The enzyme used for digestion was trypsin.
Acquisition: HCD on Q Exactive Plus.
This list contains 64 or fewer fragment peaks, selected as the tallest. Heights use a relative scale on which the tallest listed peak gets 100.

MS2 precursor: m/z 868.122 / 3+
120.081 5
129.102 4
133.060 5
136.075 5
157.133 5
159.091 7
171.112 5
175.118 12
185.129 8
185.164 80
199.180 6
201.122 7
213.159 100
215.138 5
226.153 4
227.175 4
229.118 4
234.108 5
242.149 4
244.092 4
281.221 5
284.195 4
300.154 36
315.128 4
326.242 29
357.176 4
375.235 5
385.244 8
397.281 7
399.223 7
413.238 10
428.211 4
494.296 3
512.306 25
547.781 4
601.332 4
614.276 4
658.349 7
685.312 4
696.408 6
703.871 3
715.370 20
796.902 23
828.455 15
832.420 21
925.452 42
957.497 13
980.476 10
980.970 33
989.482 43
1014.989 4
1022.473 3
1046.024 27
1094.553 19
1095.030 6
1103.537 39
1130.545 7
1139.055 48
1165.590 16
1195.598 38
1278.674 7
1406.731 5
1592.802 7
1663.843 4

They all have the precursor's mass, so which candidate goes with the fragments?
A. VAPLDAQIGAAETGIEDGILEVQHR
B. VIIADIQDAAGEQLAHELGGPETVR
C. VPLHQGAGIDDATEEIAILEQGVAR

VIIADIQDAAGEQLAHELGGPETVR, labeled B. Matched b and y ions stand at 3 for A, 27 for B and 2 for C.

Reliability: 99%
Explained peaks: 175.12: y1; 375.24: y3; 601.33: y5; 658.35: y6; 715.37: y7; 828.46: y8; 957.50: y9; 1094.55: y10; 547.78: y10(2+); 1165.59: y11; 1278.67: y12; 1406.73: y13; 703.87: y13(2+); 1592.80: y15; 796.90: y15(2+); 1663.84: y16; 832.42: y16(2+); 925.45: y18(2+); 989.48: y19(2+); 1046.02: y20(2+); 1103.54: y21(2+); 1139.06: y22(2+); 1195.60: y23(2+); 213.16: b2; 326.24: b3; 397.28: b4; 512.31: b5; 980.48: y19-18(2+); 980.97: y19-17(2+); 1095.03: y21-17(2+); 1130.55: y22-17(2+); 494.30: b5-18; 185.16: a2; 157.13: IA-28 internal; 171.11: LG internal; 185.13: IA internal; 199.18: II-28 internal; 201.12: TV internal; 227.18: II internal; 229.12: DI internal; 242.15: IQ internal; 244.09: QD internal; 300.15: IAD internal; 315.13: QDA internal; 357.18: DIQ internal; 413.24: IIAD internal; 428.21: ADIQ internal